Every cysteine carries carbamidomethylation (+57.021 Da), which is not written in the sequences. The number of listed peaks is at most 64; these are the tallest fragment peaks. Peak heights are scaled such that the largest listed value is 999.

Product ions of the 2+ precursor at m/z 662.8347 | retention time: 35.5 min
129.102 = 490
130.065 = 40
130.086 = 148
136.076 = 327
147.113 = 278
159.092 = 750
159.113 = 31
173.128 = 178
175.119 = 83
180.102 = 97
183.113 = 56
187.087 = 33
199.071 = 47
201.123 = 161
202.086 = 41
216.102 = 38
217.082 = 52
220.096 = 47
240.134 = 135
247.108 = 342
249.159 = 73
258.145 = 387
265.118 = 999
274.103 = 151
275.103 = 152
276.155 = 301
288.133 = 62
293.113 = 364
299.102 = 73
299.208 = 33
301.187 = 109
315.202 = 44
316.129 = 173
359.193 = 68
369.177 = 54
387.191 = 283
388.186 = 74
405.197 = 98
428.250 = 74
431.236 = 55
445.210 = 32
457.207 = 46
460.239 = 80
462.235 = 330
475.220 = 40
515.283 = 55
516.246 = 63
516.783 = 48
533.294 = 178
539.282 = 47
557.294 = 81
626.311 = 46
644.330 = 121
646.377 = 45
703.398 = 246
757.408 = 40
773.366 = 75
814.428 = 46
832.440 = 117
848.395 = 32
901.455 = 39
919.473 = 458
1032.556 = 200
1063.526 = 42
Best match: EYLSEGLKEEK
Match confidence: 99%
Not ruled out: none found
Modified residues: none
Formula: C58H93N13O22
Theoretical neutral mass: 1323.6558 Da
Precursor error: -0.7 ppm
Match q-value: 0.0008
Protein: Trigger factor (tig, Q73M39)
Precursor neutral mass: 1323.655 Da
Order not shown by the fragments: E1-Y2
Peak assignments: 147.113 y1, 276.155 y2, 405.197 y3, 533.294 y4, 646.377 y5, 703.398 y6, 832.440 y7, 919.473 y8, 460.239 y8^2+, 1032.556 y9, 516.783 y9^2+, 293.113 b2, 129.102 y1-H2O, 130.086 y1-NH3, 258.145 y2-H2O, 387.191 y3-H2O, 515.283 y4-H2O, 814.428 y7-H2O, 901.455 y8-H2O, 275.103 b2-H2O, 388.186 b3-H2O, 475.220 b4-H2O, 265.118 a2, 173.128 internal-LS-CO, 183.113 internal-LS-H2O, 199.071 internal-SE-H2O, 201.123 internal-LS, 217.082 internal-SE, 274.103 internal-SEG, 299.208 internal-GLK, 428.250 internal-EGLK, 136.076 imm Y

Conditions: The sample was sourced from Treponema denticola ATCC 35405. The sample: strain: ATCC 35405. The proteins were cleaved with trypsin. Instrument of acquisition: Q Exactive.